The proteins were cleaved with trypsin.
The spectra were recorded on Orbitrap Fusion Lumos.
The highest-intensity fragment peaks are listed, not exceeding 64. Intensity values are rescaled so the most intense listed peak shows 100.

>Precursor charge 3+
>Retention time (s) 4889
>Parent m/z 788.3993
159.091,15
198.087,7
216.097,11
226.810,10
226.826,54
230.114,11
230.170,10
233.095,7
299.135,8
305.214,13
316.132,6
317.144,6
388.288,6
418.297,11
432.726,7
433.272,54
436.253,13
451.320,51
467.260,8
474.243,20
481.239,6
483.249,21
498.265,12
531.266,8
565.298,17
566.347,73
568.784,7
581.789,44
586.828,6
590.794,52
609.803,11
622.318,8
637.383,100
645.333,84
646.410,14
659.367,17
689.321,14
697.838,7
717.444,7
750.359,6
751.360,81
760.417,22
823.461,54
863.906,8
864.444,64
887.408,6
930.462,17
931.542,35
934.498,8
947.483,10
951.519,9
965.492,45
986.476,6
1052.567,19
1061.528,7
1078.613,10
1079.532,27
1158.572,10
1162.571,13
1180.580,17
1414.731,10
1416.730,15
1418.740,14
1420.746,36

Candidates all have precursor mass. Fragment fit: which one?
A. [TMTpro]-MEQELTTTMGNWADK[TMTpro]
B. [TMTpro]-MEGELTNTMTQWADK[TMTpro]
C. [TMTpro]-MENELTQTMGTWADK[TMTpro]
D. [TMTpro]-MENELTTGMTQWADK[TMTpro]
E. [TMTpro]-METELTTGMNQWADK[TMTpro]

It is B, [TMTpro]-MEGELTNTMTQWADK[TMTpro]. Per candidate, the matched b and y ions number 6 for A, 14 for B, 6 for C, 9 for D and 7 for E.

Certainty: near certain, 99%
Fragment annotation: 159.091 -> W immonium; 198.087 -> internal-TN-H2O; 216.097 -> internal-TN; 230.114 -> internal-TQ; 233.095 -> internal-TM; 299.135 -> internal-TNT-H2O; 305.214 -> cleaved tag; 317.144 -> internal-TNT; 436.253 -> b1; 451.320 -> y1; 467.260 -> y5-H2O^2; 565.298 -> b2; 566.347 -> y2; 622.318 -> b3; 637.383 -> y3; 751.360 -> b4; 823.461 -> y4; 864.444 -> b5; 934.498 -> y5-NH3; 947.483 -> b6-H2O; 951.519 -> y5; 965.492 -> b6; 1052.567 -> y6; 1061.528 -> b7-H2O; 1079.532 -> b7; 1162.571 -> b8-H2O; 1180.580 -> b8
Looks chimeric with: [TMTpro]-ILDAVDFPPER, 2+, precursor 788.44. Ions: 498.265 -> y4; 645.333 -> y5; 646.410 -> b3; 717.444 -> b4; 930.462 -> y8; 931.542 -> b6; 1078.613 -> b7; 1158.572 -> y10